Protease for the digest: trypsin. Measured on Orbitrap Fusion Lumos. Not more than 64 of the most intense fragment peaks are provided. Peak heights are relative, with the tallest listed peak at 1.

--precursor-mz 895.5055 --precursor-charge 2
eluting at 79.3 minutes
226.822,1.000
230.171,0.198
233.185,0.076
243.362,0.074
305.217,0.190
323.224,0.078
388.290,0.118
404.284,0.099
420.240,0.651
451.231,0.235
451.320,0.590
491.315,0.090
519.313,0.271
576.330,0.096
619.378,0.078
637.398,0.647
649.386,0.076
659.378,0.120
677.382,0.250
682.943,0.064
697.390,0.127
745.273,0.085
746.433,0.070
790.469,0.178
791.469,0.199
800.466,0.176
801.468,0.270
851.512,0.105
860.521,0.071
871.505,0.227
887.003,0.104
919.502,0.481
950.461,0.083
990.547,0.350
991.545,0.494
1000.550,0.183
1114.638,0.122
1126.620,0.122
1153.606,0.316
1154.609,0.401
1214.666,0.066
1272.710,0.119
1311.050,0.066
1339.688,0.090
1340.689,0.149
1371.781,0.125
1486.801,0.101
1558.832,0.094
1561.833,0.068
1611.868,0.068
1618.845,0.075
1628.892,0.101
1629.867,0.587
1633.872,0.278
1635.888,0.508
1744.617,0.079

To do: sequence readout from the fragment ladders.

With m/z 895.5055 and charge 2+, the precursor has a neutral mass of 1788.996 Da.

y series, reading in from the C-terminus, initial value water plus a proton (19.018):
y1 451.320: +432.302 = K(+304.21)
y2 637.398: +186.078 = W
y3 800.466: +163.068 = Y
y4 871.505: +71.039 = A
y5 1000.550: +129.045 = E
y7 1214.666: +214.116 = maybe L/I + T; order not shown
Remainder from the last y ion to MH+: 575.34 = maybe D + R, after taking off the terminal +304.21; order not shown

b series | from N-terminus | start H+ (1.007):
b1 420.240: +419.233 = D with the terminal +304.21
b2 519.313: +99.073 = V
b3 576.330: +57.017 = G
b4 677.382: +101.052 = T
b5 790.469: +113.087 = L/I
b6 919.502: +129.033 = E
b7 990.547: +71.045 = A
b8 1153.606: +163.059 = Y
b9 1339.688: +186.082 = W
Gap from the last b ion to MH+ - H2O: 432.31 = K(+304.21)

With a calculated mass of 1788.991 Da, [+304.2071]-DVGTLEAYWK[+304.2071] is the matched peptide. Caveat: nothing in these steps tells L from I.

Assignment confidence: very high, 99%
Ions assigned: 451.320 -> y1, 637.398 -> y2, 800.466 -> y3, 871.505 -> y4, 1000.550 -> y5, 1214.666 -> y7, 420.240 -> b1, 519.313 -> b2, 576.330 -> b3, 677.382 -> b4, 790.469 -> b5, 919.502 -> b6, 990.547 -> b7, 1153.606 -> b8, 1339.688 -> b9, 659.378 -> b4-H2O, 491.315 -> a2, 649.386 -> a4, 887.003 -> p-NH3++, 305.217 -> intact tag, 1154.609 -> b8 M+1